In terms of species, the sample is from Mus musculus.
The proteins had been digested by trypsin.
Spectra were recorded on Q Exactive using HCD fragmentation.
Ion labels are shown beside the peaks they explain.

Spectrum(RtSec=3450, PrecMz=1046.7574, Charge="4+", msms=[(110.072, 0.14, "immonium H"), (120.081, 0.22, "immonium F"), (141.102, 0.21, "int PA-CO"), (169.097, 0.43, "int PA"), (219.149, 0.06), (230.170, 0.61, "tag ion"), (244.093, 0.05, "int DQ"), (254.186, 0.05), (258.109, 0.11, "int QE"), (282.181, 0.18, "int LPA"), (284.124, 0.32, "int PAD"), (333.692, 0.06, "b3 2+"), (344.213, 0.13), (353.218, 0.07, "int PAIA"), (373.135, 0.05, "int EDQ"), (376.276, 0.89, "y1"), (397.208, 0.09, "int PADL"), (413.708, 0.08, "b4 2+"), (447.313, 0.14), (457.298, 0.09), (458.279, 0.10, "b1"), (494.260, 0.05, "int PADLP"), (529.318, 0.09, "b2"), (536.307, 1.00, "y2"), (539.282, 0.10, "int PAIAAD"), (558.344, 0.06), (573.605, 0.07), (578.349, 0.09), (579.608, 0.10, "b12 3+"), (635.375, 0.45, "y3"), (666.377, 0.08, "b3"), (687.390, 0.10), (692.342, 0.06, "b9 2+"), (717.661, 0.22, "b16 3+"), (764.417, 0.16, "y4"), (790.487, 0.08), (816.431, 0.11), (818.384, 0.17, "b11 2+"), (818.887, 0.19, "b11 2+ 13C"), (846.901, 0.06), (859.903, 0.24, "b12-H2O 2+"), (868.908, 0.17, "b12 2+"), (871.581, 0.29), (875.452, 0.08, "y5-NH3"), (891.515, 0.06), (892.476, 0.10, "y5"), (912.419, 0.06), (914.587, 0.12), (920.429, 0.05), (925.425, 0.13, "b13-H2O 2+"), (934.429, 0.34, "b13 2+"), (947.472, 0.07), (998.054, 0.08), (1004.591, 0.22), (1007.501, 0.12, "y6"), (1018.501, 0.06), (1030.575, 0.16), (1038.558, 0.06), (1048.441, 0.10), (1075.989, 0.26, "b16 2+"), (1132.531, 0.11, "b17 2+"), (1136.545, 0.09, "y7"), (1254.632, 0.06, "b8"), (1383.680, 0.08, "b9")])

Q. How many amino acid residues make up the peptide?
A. Length: 32 residues.

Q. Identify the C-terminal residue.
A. It is lysine (K).

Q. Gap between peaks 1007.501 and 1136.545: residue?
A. Difference 129.044, in line with glutamate (E) (residue mass 129.043).

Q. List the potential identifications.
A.
* (+229.16)-K(+100.02)AHC(+57.02)LSEVEHDTMPADLPAIAADFVEDQEVC(+57.02)K(+229.16) (0.90)

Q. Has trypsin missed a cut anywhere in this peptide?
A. Count: 0.

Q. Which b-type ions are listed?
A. b1, b2, b3, b4, b8, b9, b11, b12, b13, b16 and b17.

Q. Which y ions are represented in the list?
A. y1, y2, y3, y4, y5, y6 and y7.

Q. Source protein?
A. Albumin (Alb, P07724), residues 310 to 341.